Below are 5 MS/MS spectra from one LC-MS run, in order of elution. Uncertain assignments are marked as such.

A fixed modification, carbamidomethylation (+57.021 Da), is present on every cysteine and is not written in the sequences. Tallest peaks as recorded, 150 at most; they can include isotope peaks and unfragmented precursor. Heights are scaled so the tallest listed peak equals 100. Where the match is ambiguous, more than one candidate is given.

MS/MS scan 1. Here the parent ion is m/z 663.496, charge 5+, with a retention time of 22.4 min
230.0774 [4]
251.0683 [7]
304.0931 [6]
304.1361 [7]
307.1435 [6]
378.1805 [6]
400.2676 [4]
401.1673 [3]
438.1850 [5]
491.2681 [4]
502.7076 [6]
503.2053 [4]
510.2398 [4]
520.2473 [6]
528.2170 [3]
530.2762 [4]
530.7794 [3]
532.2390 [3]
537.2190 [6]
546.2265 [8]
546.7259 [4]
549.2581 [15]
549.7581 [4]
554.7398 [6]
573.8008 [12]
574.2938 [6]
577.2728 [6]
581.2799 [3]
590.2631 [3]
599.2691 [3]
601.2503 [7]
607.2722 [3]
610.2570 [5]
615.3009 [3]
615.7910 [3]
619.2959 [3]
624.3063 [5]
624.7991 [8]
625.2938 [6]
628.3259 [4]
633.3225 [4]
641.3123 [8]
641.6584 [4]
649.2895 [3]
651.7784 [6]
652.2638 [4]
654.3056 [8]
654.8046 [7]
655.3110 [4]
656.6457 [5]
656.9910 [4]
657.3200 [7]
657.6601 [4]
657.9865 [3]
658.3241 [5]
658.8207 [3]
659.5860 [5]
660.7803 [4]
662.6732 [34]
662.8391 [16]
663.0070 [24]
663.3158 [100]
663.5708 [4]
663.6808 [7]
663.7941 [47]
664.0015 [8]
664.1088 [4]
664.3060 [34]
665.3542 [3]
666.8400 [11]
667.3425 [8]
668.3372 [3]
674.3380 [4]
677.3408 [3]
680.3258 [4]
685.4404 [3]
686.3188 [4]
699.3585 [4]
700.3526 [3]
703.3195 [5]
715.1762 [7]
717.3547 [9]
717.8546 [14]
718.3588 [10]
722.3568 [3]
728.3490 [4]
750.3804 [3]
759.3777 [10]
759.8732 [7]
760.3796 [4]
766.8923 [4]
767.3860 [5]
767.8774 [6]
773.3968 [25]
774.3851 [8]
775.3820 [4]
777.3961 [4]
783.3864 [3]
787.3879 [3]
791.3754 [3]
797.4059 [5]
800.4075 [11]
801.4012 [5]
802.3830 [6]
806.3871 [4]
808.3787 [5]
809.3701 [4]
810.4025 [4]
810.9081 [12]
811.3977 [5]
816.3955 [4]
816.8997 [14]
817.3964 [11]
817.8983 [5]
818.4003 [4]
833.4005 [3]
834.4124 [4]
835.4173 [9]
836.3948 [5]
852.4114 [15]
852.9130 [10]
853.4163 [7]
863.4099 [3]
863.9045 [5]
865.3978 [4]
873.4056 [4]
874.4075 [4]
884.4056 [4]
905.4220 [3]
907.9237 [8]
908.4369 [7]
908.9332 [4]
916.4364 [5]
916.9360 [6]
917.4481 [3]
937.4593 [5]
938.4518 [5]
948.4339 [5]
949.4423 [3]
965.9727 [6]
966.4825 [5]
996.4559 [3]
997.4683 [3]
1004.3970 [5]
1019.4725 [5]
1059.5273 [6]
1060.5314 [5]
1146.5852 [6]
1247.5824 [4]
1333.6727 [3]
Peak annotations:
438.1850	b8^2+
502.7076	b9^2+
503.2053	b9^2+ M+1
530.2762	y9^2+
530.7794	y9^2+ M+1
537.2190	b10-18^2+
546.2265	b10^2+
546.7259	b10^2+ M+1
573.8008	y10^2+
577.2728	y4
601.2503	b11-18^2+
610.2570	b11^2+
651.7784	b12-18^2+
652.2638	b12-17^2+
660.7803	b12^2+
666.8400	y11^2+
667.3425	y11^2+ M+1
703.3195	b6
722.3568	y12-17^2+
750.3804	y13-18^2+
759.3777	y13^2+
759.8732	y13^2+ M+1
760.3796	y13^2+ M+2
773.3968	y6
808.3787	y14-17^2+
816.8997	y14^2+
817.3964	y14^2+ M+1
817.8983	y14^2+ M+2
818.4003	y14^2+ M+3
852.4114	y15^2+
852.9130	y15^2+ M+1
853.4163	y15^2+ M+2
907.9237	y16-17^2+
916.4364	y16^2+
916.9360	y16^2+ M+1
996.4559	y17^2+
1004.3970	b9
1146.5852	y10
Likeliest peptide: ADHHLEGDESQTCQADGQWSGTKPVCLER via the M+2 peak, confident, 98%
Modified residues: only the fixed ones
Calculated monoisotopic mass: 3310.4368 Da
Share of listed intensity explained: 25%
Observed mass: 3312.444 Da (M+2 peak)

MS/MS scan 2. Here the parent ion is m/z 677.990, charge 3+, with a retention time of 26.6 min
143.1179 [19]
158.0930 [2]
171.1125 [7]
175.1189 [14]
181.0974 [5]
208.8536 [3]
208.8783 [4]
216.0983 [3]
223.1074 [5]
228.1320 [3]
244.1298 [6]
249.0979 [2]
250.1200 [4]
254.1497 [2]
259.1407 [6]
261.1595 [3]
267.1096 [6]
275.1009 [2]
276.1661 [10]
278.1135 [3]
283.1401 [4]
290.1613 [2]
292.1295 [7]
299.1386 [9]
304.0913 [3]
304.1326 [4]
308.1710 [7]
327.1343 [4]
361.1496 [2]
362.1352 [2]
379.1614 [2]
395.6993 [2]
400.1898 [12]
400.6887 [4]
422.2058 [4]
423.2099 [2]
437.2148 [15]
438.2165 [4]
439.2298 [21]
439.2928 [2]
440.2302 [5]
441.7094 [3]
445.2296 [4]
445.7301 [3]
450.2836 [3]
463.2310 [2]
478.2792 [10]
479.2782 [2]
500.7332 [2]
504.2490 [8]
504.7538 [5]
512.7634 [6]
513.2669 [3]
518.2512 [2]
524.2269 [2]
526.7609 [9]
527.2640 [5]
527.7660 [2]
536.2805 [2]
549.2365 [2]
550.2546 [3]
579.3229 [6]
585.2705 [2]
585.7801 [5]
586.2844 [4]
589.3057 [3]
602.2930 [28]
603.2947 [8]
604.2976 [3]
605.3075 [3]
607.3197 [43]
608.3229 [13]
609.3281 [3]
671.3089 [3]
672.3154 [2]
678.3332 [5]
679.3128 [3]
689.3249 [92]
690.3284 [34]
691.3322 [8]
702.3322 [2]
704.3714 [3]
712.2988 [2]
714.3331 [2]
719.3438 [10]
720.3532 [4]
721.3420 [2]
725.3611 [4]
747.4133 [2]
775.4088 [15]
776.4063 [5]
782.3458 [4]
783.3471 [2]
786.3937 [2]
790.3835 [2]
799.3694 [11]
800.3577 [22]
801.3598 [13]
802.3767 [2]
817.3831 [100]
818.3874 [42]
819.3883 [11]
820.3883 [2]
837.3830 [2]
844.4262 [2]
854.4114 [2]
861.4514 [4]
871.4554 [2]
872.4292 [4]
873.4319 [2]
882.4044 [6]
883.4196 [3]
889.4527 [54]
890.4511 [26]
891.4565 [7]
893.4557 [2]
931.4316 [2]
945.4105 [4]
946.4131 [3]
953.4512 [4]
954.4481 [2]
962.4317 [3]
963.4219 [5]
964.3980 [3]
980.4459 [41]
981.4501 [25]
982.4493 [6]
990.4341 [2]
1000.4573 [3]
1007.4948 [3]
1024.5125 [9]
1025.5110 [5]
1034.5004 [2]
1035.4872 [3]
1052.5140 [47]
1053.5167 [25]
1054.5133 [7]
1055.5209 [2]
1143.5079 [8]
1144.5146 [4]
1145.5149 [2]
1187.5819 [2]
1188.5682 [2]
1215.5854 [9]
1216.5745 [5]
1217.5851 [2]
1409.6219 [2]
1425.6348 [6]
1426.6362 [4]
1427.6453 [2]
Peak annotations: no ion series assigned
Likeliest peptide: none found
Observed mass: 2030.948 Da

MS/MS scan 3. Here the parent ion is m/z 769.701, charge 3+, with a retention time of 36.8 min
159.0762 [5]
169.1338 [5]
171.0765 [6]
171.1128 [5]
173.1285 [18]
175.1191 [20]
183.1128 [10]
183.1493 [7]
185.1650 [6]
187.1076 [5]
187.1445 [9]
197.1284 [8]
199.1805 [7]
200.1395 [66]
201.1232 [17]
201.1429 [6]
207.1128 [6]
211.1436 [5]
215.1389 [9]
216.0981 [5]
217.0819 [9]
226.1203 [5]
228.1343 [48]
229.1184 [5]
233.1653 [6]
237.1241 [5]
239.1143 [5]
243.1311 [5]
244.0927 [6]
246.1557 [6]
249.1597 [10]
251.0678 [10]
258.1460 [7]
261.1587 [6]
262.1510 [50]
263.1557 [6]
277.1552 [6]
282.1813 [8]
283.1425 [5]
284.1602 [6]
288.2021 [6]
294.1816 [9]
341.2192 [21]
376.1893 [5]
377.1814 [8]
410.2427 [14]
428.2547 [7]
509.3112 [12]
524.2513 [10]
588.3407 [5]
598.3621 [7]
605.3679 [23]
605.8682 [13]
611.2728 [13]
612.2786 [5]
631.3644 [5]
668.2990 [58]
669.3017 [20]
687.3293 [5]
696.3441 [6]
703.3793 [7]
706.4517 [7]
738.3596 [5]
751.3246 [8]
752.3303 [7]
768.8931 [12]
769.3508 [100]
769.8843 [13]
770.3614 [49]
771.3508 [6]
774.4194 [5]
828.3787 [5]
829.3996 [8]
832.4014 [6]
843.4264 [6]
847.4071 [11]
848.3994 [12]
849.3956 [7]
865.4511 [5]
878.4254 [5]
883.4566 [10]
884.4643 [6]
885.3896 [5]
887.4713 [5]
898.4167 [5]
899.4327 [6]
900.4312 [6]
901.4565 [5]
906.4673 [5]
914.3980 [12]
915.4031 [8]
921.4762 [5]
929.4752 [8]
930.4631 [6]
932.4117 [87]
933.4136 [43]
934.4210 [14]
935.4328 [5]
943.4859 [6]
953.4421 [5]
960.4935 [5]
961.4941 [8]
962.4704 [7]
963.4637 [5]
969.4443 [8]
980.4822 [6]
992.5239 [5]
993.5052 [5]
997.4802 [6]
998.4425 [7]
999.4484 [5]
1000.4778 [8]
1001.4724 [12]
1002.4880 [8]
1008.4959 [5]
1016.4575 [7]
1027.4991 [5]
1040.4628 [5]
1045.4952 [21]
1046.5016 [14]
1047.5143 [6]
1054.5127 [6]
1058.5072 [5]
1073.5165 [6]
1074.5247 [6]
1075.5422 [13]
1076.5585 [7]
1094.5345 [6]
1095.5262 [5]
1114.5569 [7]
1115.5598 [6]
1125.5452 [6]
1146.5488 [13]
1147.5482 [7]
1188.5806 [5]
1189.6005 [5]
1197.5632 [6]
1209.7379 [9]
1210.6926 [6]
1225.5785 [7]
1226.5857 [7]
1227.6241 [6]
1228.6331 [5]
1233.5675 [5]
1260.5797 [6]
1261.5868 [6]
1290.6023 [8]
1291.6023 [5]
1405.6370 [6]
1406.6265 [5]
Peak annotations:
159.0762	int AS
171.1128	int VA
173.1285	int LS-28
175.1191	y1
183.1128	int LS-18
187.1076	int SV
187.1445	int TL-28
197.1284	int TL-18
200.1395	a2
201.1232	int LS
201.1429	a2 M+1
215.1389	int TL
217.0819	int SE
228.1343	b2
249.1597	int LY-28
258.1460	int SVA
262.1510	y2
263.1557	y2 M+1
277.1552	int LY
341.2192	b3
377.1814	y3
410.2427	b4-18
428.2547	b4
509.3112	b5-18
524.2513	y4
598.3621	b6
611.2728	y5
612.2786	y5 M+1
668.2990	y6
669.3017	y6 M+1
751.3246	y7-18
752.3303	y7-18 M+1
883.4566	b9-18
884.4643	b9-18 M+1
901.4565	b9
914.3980	y8-18
915.4031	y8-18 M+1
932.4117	y8
933.4136	y8 M+1
934.4210	y8 M+2
935.4328	y8 M+3
1027.4991	y9-18
1045.4952	y9
1046.5016	y9 M+1
1047.5143	y9 M+2
1073.5165	b11
1074.5247	b11 M+1
1146.5488	y10
1147.5482	y10 M+1
1233.5675	y11
1290.6023	y12
1291.6023	y12 M+1
1405.6370	y13
Likeliest peptide: NILSVASSEDGSTLYTGSFDSR via the M+1 peak, confident, 99%
Modified residues: none
Calculated monoisotopic mass: 2305.0710 Da
Share of listed intensity explained: 50%
Observed mass: 2306.081 Da (M+1 peak)

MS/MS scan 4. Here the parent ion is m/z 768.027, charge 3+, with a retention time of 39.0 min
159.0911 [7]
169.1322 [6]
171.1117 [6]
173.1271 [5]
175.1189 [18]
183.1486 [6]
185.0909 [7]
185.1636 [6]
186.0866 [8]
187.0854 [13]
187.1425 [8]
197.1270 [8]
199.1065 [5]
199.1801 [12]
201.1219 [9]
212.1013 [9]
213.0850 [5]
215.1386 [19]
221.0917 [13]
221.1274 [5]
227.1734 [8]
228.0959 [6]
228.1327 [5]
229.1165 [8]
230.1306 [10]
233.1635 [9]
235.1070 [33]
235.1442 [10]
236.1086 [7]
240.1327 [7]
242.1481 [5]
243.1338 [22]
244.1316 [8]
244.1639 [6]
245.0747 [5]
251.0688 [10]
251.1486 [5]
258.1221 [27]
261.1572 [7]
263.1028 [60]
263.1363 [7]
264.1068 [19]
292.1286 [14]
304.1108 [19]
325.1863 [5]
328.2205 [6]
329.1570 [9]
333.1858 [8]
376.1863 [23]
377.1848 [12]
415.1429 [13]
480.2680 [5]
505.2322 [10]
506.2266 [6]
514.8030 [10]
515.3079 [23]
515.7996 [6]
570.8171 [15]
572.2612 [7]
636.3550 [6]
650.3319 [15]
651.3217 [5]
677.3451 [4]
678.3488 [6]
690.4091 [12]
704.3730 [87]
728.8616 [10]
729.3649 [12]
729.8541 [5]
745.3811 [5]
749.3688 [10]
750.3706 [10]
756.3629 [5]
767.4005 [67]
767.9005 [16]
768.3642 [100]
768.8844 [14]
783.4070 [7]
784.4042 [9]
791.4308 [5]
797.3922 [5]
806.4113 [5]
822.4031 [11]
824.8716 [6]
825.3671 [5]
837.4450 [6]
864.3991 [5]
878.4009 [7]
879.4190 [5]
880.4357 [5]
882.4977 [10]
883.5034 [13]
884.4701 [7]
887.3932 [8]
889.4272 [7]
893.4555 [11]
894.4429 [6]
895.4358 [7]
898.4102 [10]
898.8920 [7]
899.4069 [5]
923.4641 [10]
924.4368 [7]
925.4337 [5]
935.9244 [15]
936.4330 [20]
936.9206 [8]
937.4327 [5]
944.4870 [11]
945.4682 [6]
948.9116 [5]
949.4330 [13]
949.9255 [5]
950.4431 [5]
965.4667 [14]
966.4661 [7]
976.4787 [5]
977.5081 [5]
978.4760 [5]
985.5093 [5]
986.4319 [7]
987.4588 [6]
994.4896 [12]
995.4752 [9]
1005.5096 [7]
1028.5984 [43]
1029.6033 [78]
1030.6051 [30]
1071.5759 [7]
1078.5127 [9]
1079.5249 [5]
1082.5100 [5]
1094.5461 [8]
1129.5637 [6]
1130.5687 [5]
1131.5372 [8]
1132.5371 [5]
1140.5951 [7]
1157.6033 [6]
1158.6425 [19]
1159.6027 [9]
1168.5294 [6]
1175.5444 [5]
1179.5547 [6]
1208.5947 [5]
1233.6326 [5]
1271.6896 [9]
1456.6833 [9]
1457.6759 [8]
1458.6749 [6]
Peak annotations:
175.1189	y1
221.0917	b2
292.1286	b3
333.1858	y3
505.2322	y5
822.4031	y8
824.8716	y15^2+
825.3671	y15^2+ M+1
898.4102	y16^2+
923.4641	y9
948.9116	y17^2+
976.4787	y10-18
994.4896	y10
1131.5372	y11
1132.5371	y11 M+1
Likeliest peptide: YGALTFIDECHATGFLGDTGR via the M+1 peak, fairly confident, 90%
Modified residues: only the fixed ones
Calculated monoisotopic mass: 2300.0532 Da
Share of listed intensity explained: 8%
Observed mass: 2301.059 Da (M+1 peak)

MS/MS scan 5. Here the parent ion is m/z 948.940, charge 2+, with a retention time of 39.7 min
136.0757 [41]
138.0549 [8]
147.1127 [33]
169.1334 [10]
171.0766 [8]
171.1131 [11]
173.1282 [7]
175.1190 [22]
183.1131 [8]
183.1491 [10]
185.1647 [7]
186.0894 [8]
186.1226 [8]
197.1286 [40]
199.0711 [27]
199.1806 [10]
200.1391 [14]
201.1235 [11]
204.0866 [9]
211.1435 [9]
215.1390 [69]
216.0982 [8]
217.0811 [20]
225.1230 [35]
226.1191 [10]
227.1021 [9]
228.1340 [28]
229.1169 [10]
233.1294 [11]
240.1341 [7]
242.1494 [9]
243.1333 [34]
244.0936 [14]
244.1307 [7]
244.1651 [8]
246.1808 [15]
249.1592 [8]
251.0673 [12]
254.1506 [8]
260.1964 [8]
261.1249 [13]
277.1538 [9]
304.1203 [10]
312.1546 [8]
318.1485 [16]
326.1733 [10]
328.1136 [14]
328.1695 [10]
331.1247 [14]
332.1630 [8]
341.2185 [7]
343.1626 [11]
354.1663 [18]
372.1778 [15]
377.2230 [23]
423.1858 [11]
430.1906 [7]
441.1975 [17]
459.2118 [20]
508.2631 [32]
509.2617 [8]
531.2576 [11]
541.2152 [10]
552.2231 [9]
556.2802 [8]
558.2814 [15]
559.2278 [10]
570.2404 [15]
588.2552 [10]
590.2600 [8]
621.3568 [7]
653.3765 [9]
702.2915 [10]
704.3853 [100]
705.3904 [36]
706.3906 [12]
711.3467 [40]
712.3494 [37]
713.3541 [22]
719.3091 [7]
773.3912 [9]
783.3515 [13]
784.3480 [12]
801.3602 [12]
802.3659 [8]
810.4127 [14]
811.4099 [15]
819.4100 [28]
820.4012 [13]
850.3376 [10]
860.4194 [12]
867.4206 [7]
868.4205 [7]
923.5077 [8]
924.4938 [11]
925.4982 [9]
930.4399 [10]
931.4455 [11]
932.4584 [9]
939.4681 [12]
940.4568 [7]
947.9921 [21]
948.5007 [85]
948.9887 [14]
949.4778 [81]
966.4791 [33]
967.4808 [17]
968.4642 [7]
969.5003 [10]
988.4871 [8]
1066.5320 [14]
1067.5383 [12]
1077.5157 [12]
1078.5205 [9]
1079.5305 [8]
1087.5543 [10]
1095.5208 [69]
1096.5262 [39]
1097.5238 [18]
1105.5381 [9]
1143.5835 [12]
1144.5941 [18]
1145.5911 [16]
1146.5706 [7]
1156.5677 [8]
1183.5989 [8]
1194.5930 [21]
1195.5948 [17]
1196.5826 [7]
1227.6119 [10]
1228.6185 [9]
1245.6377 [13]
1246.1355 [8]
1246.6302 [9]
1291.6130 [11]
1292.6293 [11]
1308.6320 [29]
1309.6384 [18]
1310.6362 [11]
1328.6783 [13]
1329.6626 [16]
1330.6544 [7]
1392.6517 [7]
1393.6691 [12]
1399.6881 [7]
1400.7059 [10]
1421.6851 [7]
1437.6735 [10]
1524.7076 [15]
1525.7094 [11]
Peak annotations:
147.1127	y1
169.1334	int PV-28
197.1286	int PV
199.0711	int ES-18
201.1235	int VE-28
215.1390	a2
216.0982	int EN-28
217.0811	int ES
225.1230	b2-18
229.1169	int VE
243.1333	b2
244.0936	int EN
246.1808	y2
312.1546	int DPV
328.1695	int PVM
331.1247	int SEN
343.1626	int ENV
354.1663	b3-18
372.1778	b3
377.2230	y3
430.1906	int SENV
441.1975	b4-18
459.2118	b4
508.2631	y4
509.2617	y4 M+1
558.2814	int PVMMV
570.2404	b5-18
588.2552	b5
702.2915	b6
704.3853	y6
705.3904	y6 M+1
706.3906	y6 M+2
783.3515	b7-18
784.3480	b7-18 M+1
801.3602	b7
802.3659	b7 M+1
819.4100	y7
966.4791	y8
967.4808	y8 M+1
1077.5157	y9-18
1078.5205	y9-18 M+1
1079.5305	y9-18 M+2
1095.5208	y9
1096.5262	y9 M+1
1097.5238	y9 M+2
1194.5930	y10
1195.5948	y10 M+1
1291.6130	y11-17
1308.6320	y11
1309.6384	y11 M+1
1310.6362	y11 M+2
1437.6735	y12
1524.7076	y13
1525.7094	y13 M+1
Likeliest peptide: EIESENVEFDPVMMVK via the M+1 peak, confident, 99%
Modified residues: none
Calculated monoisotopic mass: 1894.8693 Da
Share of listed intensity explained: 48%
Observed mass: 1895.865 Da (M+1 peak)

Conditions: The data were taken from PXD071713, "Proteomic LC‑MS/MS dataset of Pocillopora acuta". Sample origin: Pocillopora acuta. The study asks which coral proteins change at the onset of metamorphosis, from swimming planula to the metamorphosis-committed settler (stage 4). Pools of larvae from distinct brooding Pocillopora acuta parent colonies were sampled at both stages to consider maternal carry-over effects. Sample details: material: whole larvae (pool of 10); time: planula larva. Digestion of the proteins employed trypsin. Setup: Q Exactive HF, HCD.